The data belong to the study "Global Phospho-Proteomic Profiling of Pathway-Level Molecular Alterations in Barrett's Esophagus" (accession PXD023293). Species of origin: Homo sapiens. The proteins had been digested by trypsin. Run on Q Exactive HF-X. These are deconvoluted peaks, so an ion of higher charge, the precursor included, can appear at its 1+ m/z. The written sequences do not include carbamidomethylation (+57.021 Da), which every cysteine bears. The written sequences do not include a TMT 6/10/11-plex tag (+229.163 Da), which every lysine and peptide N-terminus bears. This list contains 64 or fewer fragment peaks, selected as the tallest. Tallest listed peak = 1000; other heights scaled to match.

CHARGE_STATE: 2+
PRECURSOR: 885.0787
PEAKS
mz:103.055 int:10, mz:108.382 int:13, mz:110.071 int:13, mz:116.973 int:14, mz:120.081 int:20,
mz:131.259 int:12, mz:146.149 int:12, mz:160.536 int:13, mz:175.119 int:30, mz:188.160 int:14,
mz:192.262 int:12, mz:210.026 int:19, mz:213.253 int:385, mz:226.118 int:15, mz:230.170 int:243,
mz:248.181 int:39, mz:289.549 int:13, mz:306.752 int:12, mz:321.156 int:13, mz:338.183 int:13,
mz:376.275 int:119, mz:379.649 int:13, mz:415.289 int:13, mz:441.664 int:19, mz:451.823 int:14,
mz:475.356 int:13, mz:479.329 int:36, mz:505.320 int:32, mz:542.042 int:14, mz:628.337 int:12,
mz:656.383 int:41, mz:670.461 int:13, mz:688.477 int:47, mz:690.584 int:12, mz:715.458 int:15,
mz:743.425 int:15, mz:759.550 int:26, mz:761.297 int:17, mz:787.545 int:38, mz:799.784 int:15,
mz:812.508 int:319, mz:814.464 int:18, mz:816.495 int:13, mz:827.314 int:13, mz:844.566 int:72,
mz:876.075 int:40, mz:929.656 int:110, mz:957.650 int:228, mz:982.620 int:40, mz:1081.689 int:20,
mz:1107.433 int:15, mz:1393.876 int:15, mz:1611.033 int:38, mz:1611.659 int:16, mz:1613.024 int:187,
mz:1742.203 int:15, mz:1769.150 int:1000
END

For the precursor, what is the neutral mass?
1768.143 Da, which is the difference m/z − 1.00728 multiplied by 2.

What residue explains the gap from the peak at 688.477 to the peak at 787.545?
Measured gap 99.068 versus residue mass 99.068: a match to valine (V).

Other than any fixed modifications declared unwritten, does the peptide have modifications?
The answer is no.

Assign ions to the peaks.
376.28  y1 +K
505.32  y2 +E
715.46  y4 +PL
812.51  y5 +P
982.62  y7 +GL
1081.69  y8 +V
688.48  b2 +TK
787.55  b3 +V
844.57  b4 +G
957.65  b5 +L
479.33  b5(2+)
1393.88  b9
670.46  b2-18
759.55  a3
929.66  a5
876.08  prec-18(2+)
1769.15  prec
230.17  cleaved tag

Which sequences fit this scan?
TKVGLPPLEK
Probability: 99%
Other possibilities: none found

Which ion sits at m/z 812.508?
Identity of m/z 812.508: y5 - the last 5 residues (PPLEK), charge 1+.

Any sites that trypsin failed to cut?
No cut occurred after K2, so the count is 1.

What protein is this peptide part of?
Trifunctional enzyme subunit beta, mitochondrial (HADHB, P55084), residues 407 to 416.